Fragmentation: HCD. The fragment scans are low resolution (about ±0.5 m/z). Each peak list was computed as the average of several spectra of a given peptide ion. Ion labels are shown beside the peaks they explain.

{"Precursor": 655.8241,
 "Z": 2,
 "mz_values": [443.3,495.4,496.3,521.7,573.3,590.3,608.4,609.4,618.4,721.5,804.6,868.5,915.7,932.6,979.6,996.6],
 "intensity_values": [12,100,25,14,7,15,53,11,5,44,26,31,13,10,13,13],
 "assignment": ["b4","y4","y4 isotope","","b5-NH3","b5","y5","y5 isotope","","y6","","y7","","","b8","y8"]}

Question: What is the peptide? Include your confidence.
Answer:
#1 ADQQM[Oxidation]LIYQGK	0.99

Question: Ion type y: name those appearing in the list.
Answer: y4, y5, y6, y7 and y8.

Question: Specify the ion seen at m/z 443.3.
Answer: m/z 443.3 corresponds to b4, i.e. the first 4 residues (ADQQ), charge 1+.

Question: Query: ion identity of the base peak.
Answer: m/z 495.4, ion y4, the last 4 residues (YQGK), charge 1+.

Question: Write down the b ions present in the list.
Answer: b4, b5 and b8.